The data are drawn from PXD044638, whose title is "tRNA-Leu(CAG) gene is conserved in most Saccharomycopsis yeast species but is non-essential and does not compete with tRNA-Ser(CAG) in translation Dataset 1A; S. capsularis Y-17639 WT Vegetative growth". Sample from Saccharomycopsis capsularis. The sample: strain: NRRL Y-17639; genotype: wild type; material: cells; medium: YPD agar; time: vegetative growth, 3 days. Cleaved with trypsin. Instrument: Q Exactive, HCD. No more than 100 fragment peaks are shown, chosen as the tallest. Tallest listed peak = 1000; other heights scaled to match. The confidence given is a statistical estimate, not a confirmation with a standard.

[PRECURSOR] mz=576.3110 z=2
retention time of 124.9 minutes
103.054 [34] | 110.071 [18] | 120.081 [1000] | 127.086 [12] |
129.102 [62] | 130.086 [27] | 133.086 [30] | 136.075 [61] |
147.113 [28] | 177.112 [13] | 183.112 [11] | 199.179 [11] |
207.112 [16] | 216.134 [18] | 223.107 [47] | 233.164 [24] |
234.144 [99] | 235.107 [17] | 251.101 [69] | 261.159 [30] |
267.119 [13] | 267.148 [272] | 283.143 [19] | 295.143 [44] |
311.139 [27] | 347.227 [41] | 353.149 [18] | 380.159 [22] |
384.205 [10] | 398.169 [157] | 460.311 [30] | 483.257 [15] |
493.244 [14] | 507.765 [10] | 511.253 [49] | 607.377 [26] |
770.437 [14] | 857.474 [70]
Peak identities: y1 = 147.113, y2 = 234.144, y3 = 347.227, y4 = 460.311, y5 = 607.377, y6 = 770.437, y7 = 857.474, b2 = 295.143, y1-H2O = 129.102, y1-NH3 = 130.086, y2-H2O = 216.134, a2 = 267.148, int FS-CO = 207.112, int SY-CO = 223.107, int FL-CO = 233.164, int FS = 235.107, int SY = 251.101, int FL = 261.159, int YF-CO = 283.143, int YF = 311.139, int FSY-H2O = 380.159, int FSY = 398.169, int SYFL = 511.253, imm(F) = 120.081, imm(Y) = 136.075
Top candidate: FFSYFLISK 99%
Monoisotopic mass: 1150.6063 Da | Backbone bonds with an ion: 7 of 8 | Order taken from the database: none